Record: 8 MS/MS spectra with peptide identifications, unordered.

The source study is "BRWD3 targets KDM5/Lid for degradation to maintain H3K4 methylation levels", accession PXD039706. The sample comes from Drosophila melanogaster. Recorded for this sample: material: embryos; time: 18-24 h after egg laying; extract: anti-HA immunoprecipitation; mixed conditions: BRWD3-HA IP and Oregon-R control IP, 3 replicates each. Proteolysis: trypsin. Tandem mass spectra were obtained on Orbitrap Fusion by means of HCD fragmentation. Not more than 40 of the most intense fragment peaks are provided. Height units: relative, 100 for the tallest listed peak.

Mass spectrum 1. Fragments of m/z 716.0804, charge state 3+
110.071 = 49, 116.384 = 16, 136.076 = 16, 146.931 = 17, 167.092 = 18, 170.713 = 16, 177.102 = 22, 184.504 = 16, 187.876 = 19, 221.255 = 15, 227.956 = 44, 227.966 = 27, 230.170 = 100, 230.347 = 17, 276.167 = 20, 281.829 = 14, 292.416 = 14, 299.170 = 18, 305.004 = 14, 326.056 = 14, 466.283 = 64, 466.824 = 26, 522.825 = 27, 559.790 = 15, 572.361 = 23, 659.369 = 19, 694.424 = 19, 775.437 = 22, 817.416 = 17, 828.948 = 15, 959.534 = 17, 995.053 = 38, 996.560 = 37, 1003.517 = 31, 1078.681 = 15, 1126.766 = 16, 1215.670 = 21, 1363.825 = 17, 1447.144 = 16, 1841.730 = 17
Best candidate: (+229.16)-ATK(+229.16)GDIVSVGLQGGETR
Confidence: highly likely
Explained intensity: 34%; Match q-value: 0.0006
Fragment annotation:
110.071 = 49 [unassigned], 116.384 = 16 [unassigned], 136.076 = 16 [unassigned], 146.931 = 17 [unassigned], 167.092 = 18 [unassigned], 170.713 = 16 [unassigned], 177.102 = 22 [unassigned], 184.504 = 16 [unassigned], 187.876 = 19 [unassigned], 221.255 = 15 [unassigned], 227.956 = 44 [unassigned], 227.966 = 27 [unassigned], 230.170 = 100 [tag ion], 230.347 = 17 [unassigned], 276.167 = 20 [y2], 281.829 = 14 [unassigned], 292.416 = 14 [unassigned], 299.170 = 18 [internal GLQ], 305.004 = 14 [unassigned], 326.056 = 14 [unassigned], 466.283 = 64 [b5++], 466.824 = 26 [unassigned], 522.825 = 27 [b6++], 559.790 = 15 [unassigned], 572.361 = 23 [b7++], 659.369 = 19 [unassigned], 694.424 = 19 [unassigned], 775.437 = 22 [unassigned], 817.416 = 17 [y8], 828.948 = 15 [unassigned], 959.534 = 17 [unassigned], 995.053 = 38 [unassigned], 996.560 = 37 [unassigned], 1003.517 = 31 [y10], 1078.681 = 15 [unassigned], 1126.766 = 16 [unassigned], 1215.670 = 21 [y12], 1363.825 = 17 [unassigned], 1447.144 = 16 [unassigned], 1841.730 = 17 [unassigned]

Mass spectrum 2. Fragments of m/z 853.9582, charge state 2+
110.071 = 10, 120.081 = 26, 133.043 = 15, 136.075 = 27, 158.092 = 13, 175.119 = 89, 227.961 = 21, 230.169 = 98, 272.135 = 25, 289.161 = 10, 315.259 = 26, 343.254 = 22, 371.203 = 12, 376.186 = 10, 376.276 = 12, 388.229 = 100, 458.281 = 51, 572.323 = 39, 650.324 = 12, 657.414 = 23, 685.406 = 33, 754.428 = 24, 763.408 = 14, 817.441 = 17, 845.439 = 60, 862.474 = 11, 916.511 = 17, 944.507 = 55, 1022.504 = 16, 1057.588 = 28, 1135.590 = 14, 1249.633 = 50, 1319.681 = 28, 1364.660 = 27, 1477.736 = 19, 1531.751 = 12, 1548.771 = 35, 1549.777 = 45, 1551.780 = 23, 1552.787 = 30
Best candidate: (+229.16)-LDNLC(+57.02)VIFDVNR
Confidence: almost certain
Explained intensity: 78%; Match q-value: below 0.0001; Species: Drosophila melanogaster
Fragment annotation:
110.071 = 10 [unassigned], 120.081 = 26 [imm. F], 133.043 = 15 [imm. C(cam)], 136.075 = 27 [unassigned], 158.092 = 13 [y1-NH3], 175.119 = 89 [y1], 227.961 = 21 [unassigned], 230.169 = 98 [tag ion], 272.135 = 25 [y2-NH3], 289.161 = 10 [y2], 315.259 = 26 [a1], 343.254 = 22 [b1], 371.203 = 12 [y3-NH3], 376.186 = 10 [internal IFD], 376.276 = 12 [unassigned], 388.229 = 100 [y3], 458.281 = 51 [b2], 572.323 = 39 [b3], 650.324 = 12 [y5], 657.414 = 23 [a4], 685.406 = 33 [b4], 754.428 = 24 [unassigned], 763.408 = 14 [y6], 817.441 = 17 [a5], 845.439 = 60 [b5], 862.474 = 11 [y7], 916.511 = 17 [a6], 944.507 = 55 [b6], 1022.504 = 16 [y8], 1057.588 = 28 [b7], 1135.590 = 14 [y9], 1249.633 = 50 [y10], 1319.681 = 28 [b9], 1364.660 = 27 [y11], 1477.736 = 19 [unassigned], 1531.751 = 12 [unassigned], 1548.771 = 35 [unassigned], 1549.777 = 45 [unassigned], 1551.780 = 23 [unassigned], 1552.787 = 30 [unassigned]

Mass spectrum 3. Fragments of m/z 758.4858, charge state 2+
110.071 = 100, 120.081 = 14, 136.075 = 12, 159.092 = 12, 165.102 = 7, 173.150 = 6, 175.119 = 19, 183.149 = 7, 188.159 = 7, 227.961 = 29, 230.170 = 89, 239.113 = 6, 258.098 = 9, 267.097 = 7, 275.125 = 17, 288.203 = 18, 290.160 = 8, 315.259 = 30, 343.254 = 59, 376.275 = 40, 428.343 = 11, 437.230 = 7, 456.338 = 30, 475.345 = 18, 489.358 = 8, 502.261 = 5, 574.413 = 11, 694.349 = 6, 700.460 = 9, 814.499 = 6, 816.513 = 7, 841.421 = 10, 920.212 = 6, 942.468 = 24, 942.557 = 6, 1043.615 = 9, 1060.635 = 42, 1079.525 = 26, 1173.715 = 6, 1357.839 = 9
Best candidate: (+229.16)-ILPFNQVVK(+229.16)
Confidence: almost certain
Explained intensity: 51%; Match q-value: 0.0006
Fragment annotation:
110.071 = 100 [unassigned], 120.081 = 14 [imm. F], 136.075 = 12 [unassigned], 159.092 = 12 [unassigned], 165.102 = 7 [unassigned], 173.150 = 6 [unassigned], 175.119 = 19 [unassigned], 183.149 = 7 [unassigned], 188.159 = 7 [unassigned], 227.961 = 29 [unassigned], 230.170 = 89 [tag ion], 239.113 = 6 [unassigned], 258.098 = 9 [unassigned], 267.097 = 7 [unassigned], 275.125 = 17 [unassigned], 288.203 = 18 [unassigned], 290.160 = 8 [unassigned], 315.259 = 30 [a1], 343.254 = 59 [b1], 376.275 = 40 [y1], 428.343 = 11 [a2], 437.230 = 7 [unassigned], 456.338 = 30 [b2], 475.345 = 18 [y2], 489.358 = 8 [unassigned], 502.261 = 5 [unassigned], 574.413 = 11 [y3], 694.349 = 6 [unassigned], 700.460 = 9 [b4], 814.499 = 6 [b5], 816.513 = 7 [y5], 841.421 = 10 [unassigned], 920.212 = 6 [unassigned], 942.468 = 24 [unassigned], 942.557 = 6 [b6], 1043.615 = 9 [y7-NH3], 1060.635 = 42 [y7], 1079.525 = 26 [unassigned], 1173.715 = 6 [y8], 1357.839 = 9 [unassigned]

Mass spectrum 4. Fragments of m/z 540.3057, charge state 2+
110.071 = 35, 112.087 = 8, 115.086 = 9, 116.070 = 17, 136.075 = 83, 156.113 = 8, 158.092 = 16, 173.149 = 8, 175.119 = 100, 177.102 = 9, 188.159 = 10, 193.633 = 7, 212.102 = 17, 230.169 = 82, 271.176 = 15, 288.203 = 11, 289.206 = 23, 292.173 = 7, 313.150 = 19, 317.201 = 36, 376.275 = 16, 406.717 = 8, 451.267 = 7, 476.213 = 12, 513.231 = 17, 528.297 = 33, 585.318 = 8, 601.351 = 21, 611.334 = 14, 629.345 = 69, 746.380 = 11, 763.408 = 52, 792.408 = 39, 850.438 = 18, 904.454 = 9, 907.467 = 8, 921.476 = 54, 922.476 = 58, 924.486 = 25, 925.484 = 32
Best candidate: (+229.16)-SPNTYIR
Confidence: almost certain
Explained intensity: 65%; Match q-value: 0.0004; Species: Drosophila melanogaster
Fragment annotation:
110.071 = 35 [unassigned], 112.087 = 8 [imm. R-NH3], 115.086 = 9 [unassigned], 116.070 = 17 [unassigned], 136.075 = 83 [imm. Y], 156.113 = 8 [unassigned], 158.092 = 16 [y1-NH3], 173.149 = 8 [unassigned], 175.119 = 100 [y1], 177.102 = 9 [unassigned], 188.159 = 10 [unassigned], 193.633 = 7 [unassigned], 212.102 = 17 [internal PN], 230.169 = 82 [tag ion], 271.176 = 15 [y2-NH3], 288.203 = 11 [y2], 289.206 = 23 [a1], 292.173 = 7 [unassigned], 313.150 = 19 [internal PNT], 317.201 = 36 [b1], 376.275 = 16 [unassigned], 406.717 = 8 [unassigned], 451.267 = 7 [y3], 476.213 = 12 [internal PNTY], 513.231 = 17 [unassigned], 528.297 = 33 [b3], 585.318 = 8 [unassigned], 601.351 = 21 [a4], 611.334 = 14 [b4-H2O], 629.345 = 69 [b4], 746.380 = 11 [y6-NH3], 763.408 = 52 [y6], 792.408 = 39 [b5], 850.438 = 18 [unassigned], 904.454 = 9 [unassigned], 907.467 = 8 [unassigned], 921.476 = 54 [unassigned], 922.476 = 58 [unassigned], 924.486 = 25 [unassigned], 925.484 = 32 [unassigned]

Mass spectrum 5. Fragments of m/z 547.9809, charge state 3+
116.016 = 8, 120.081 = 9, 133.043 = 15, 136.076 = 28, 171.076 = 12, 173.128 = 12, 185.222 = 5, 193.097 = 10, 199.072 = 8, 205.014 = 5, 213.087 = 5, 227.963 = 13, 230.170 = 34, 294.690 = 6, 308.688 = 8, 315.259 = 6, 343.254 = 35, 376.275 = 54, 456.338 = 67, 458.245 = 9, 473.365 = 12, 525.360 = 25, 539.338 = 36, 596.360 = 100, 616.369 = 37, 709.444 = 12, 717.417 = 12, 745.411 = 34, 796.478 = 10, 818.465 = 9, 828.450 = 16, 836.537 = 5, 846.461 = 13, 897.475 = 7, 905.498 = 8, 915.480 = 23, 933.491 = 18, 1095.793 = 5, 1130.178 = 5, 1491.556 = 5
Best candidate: (+229.16)-LLC(+57.02)ETSLGYK(+229.16)
Confidence: almost certain
Explained intensity: 77%; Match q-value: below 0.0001; Species: Drosophila melanogaster
Fragment annotation:
116.016 = 8 [unassigned], 120.081 = 9 [unassigned], 133.043 = 15 [imm. C(cam)], 136.076 = 28 [imm. Y], 171.076 = 12 [unassigned], 173.128 = 12 [unassigned], 185.222 = 5 [unassigned], 193.097 = 10 [unassigned], 199.072 = 8 [unassigned], 205.014 = 5 [unassigned], 213.087 = 5 [unassigned], 227.963 = 13 [unassigned], 230.170 = 34 [tag ion], 294.690 = 6 [unassigned], 308.688 = 8 [unassigned], 315.259 = 6 [a1], 343.254 = 35 [b1], 376.275 = 54 [y1], 456.338 = 67 [b2], 458.245 = 9 [unassigned], 473.365 = 12 [unassigned], 525.360 = 25 [unassigned], 539.338 = 36 [y2], 596.360 = 100 [y3], 616.369 = 37 [b3], 709.444 = 12 [y4], 717.417 = 12 [a4], 745.411 = 34 [b4], 796.478 = 10 [y5], 818.465 = 9 [a5], 828.450 = 16 [b5-H2O], 836.537 = 5 [unassigned], 846.461 = 13 [b5], 897.475 = 7 [unassigned], 905.498 = 8 [a6], 915.480 = 23 [b6-H2O], 933.491 = 18 [b6], 1095.793 = 5 [unassigned], 1130.178 = 5 [unassigned], 1491.556 = 5 [unassigned]

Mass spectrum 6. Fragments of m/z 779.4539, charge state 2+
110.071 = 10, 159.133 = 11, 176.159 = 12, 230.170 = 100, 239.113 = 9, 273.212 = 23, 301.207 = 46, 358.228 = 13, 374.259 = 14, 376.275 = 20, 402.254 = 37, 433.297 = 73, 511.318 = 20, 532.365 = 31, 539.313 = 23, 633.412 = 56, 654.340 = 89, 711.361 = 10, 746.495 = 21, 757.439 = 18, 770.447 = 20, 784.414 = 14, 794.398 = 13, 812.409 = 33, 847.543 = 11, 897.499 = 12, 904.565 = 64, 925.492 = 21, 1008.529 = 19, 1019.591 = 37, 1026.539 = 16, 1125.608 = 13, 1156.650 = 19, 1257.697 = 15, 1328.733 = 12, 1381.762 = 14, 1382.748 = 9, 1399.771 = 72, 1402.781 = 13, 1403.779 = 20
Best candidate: (+229.16)-ATHDGTITVGK(+229.16)
Confidence: almost certain
Explained intensity: 82%; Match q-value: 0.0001
Fragment annotation:
110.071 = 10 [imm. H], 159.133 = 11 [unassigned], 176.159 = 12 [unassigned], 230.170 = 100 [tag ion], 239.113 = 9 [internal TH], 273.212 = 23 [a1], 301.207 = 46 [b1], 358.228 = 13 [unassigned], 374.259 = 14 [a2], 376.275 = 20 [y1], 402.254 = 37 [b2], 433.297 = 73 [y2], 511.318 = 20 [a3], 532.365 = 31 [y3], 539.313 = 23 [b3], 633.412 = 56 [y4], 654.340 = 89 [b4], 711.361 = 10 [b5], 746.495 = 21 [y5], 757.439 = 18 [unassigned], 770.447 = 20 [p-H2O++], 784.414 = 14 [a6], 794.398 = 13 [b6-H2O], 812.409 = 33 [b6], 847.543 = 11 [y6], 897.499 = 12 [a7], 904.565 = 64 [y7], 925.492 = 21 [b7], 1008.529 = 19 [b8-H2O], 1019.591 = 37 [y8], 1026.539 = 16 [b8], 1125.608 = 13 [b9], 1156.650 = 19 [y9], 1257.697 = 15 [y10], 1328.733 = 12 [unassigned], 1381.762 = 14 [unassigned], 1382.748 = 9 [unassigned], 1399.771 = 72 [unassigned], 1402.781 = 13 [unassigned], 1403.779 = 20 [unassigned]

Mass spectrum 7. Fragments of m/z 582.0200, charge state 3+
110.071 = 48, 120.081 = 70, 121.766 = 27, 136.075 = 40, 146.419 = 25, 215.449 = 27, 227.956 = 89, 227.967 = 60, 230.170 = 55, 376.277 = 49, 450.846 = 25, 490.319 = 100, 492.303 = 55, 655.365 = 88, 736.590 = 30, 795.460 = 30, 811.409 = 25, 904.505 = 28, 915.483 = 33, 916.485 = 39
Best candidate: (+229.16)-VYYPYLLINK(+229.16)
Confidence: almost certain
Explained intensity: 44%; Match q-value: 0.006; Species: Drosophila melanogaster
Fragment annotation:
110.071 = 48 [unassigned], 120.081 = 70 [unassigned], 121.766 = 27 [unassigned], 136.075 = 40 [imm. Y], 146.419 = 25 [unassigned], 215.449 = 27 [unassigned], 227.956 = 89 [unassigned], 227.967 = 60 [unassigned], 230.170 = 55 [tag ion], 376.277 = 49 [y1], 450.846 = 25 [unassigned], 490.319 = 100 [y2], 492.303 = 55 [b2], 655.365 = 88 [b3], 736.590 = 30 [unassigned], 795.460 = 30 [unassigned], 811.409 = 25 [unassigned], 904.505 = 28 [unassigned], 915.483 = 33 [b5], 916.485 = 39 [unassigned]

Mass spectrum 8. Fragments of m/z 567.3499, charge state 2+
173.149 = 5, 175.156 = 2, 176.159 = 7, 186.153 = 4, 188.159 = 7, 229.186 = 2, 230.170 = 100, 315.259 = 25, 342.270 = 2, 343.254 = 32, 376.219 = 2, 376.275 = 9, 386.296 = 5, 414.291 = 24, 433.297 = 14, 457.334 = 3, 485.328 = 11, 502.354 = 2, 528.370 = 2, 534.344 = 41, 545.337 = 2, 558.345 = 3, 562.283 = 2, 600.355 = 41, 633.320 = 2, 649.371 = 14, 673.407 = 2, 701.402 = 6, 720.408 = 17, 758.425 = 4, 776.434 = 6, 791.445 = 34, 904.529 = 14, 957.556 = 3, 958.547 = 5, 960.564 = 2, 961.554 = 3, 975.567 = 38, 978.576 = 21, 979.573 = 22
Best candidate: (+229.16)-LAADTGK(+229.16)
Confidence: almost certain
Explained intensity: 71%; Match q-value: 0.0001; Species: Drosophila melanogaster
Fragment annotation:
173.149 = 5 [unassigned], 175.156 = 2 [unassigned], 176.159 = 7 [unassigned], 186.153 = 4 [unassigned], 188.159 = 7 [unassigned], 229.186 = 2 [unassigned], 230.170 = 100 [tag ion], 315.259 = 25 [a1], 342.270 = 2 [unassigned], 343.254 = 32 [b1], 376.219 = 2 [unassigned], 376.275 = 9 [y1], 386.296 = 5 [a2], 414.291 = 24 [b2], 433.297 = 14 [y2], 457.334 = 3 [a3], 485.328 = 11 [b3], 502.354 = 2 [unassigned], 528.370 = 2 [unassigned], 534.344 = 41 [y3], 545.337 = 2 [unassigned], 558.345 = 3 [p-H2O++], 562.283 = 2 [unassigned], 600.355 = 41 [b4], 633.320 = 2 [unassigned], 649.371 = 14 [y4], 673.407 = 2 [a5], 701.402 = 6 [b5], 720.408 = 17 [y5], 758.425 = 4 [b6], 776.434 = 6 [unassigned], 791.445 = 34 [y6], 904.529 = 14 [unassigned], 957.556 = 3 [unassigned], 958.547 = 5 [unassigned], 960.564 = 2 [unassigned], 961.554 = 3 [unassigned], 975.567 = 38 [unassigned], 978.576 = 21 [unassigned], 979.573 = 22 [unassigned]